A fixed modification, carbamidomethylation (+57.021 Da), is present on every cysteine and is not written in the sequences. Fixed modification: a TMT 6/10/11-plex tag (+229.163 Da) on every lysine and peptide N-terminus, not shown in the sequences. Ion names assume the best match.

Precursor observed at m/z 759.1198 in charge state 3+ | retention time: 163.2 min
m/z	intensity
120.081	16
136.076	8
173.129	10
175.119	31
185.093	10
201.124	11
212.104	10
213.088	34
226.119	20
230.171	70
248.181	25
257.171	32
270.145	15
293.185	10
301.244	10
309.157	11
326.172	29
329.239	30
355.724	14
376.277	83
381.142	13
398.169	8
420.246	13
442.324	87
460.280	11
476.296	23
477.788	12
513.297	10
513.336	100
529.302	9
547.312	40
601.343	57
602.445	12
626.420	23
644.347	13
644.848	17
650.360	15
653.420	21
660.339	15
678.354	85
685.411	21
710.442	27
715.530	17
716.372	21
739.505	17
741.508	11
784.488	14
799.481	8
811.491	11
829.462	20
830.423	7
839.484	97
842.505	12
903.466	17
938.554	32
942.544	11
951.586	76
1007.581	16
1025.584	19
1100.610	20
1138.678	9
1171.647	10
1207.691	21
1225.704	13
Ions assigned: int(SL-28) 173.129, int(PD-28) 185.093, int(SL) 201.124, int(PN) 212.104, int(PD) 213.088, tag ion 230.171, y(2)^2 257.171, a(1) 301.244, int(PDL) 326.172, b(1) 329.239, y(1) 376.277, int(PNGE) 398.169, b(2) 442.324, y(6)^2 476.296, y(2) 513.336, y(3) 626.420, b(4) 653.420, b(5) 710.442, y(4) 739.505, a(6) 811.491, b(6) 839.484, b(7) 938.554, y(6) 951.586, b(8)-18 1007.581, b(8) 1025.584, b(9) 1138.678, b(10)-18 1207.691, b(10) 1225.704
Possible sequences: {"VLPNGEVSLSVPDLIHK": 0.99}
Elemental formula: C98[13C]8H177N23[15N]2O29; Precursor mass error: +1.0 ppm; Matched intensity: 58%; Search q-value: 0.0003; Protein match: Uncharacterized protein C1orf226 (C1orf226, A1L170); Protein positions: 189-205; Order taken from the database: P3-N4, P12-D13

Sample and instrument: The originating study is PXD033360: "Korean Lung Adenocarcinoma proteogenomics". organism=Homo sapiens. Digested with trypsin. Spectra were recorded on Q Exactive using HCD fragmentation.